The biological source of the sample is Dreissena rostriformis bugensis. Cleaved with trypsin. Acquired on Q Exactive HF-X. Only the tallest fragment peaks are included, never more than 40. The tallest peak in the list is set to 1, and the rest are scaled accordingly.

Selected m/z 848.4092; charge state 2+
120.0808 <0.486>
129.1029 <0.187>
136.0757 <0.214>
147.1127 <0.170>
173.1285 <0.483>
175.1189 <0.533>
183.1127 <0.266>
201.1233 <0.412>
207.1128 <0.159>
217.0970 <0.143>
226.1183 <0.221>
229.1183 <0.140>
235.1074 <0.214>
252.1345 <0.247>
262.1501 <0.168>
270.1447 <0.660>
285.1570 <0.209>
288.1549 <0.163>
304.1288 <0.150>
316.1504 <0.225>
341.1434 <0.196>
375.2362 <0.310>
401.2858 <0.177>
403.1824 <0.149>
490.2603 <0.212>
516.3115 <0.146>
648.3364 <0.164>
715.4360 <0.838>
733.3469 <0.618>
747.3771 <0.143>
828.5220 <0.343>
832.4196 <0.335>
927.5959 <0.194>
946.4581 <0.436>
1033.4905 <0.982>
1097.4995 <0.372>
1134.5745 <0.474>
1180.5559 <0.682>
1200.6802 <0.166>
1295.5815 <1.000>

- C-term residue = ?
  R, arginine.

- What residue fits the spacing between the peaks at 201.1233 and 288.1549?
  Measured gap 87.0316 versus residue mass 87.0320: a match to serine (S).

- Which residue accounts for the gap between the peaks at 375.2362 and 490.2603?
  The match is aspartate (D): gap 115.0241, residue mass 115.0269.

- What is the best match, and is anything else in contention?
  ISSIDFSNVNEDLSR
Confidence: 99%

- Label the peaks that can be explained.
  F immonium = 120.08 | a2 = 173.13 | y1 = 175.12 | b2-H2O = 183.11 | b2 = 201.12 | int FS-CO = 207.11 | int FS-H2O = 217.10 | int ID = 229.12 | int FS = 235.11 | y2 = 262.15 | b3-H2O = 270.14 | b3 = 288.15 | int SID = 316.15 | y3 = 375.24 | int SSID = 403.18 | y4 = 490.26 | y6 = 733.35 | y7 = 832.42 | y8 = 946.46 | y9 = 1033.49 | y10 = 1180.56 | y11 = 1295.58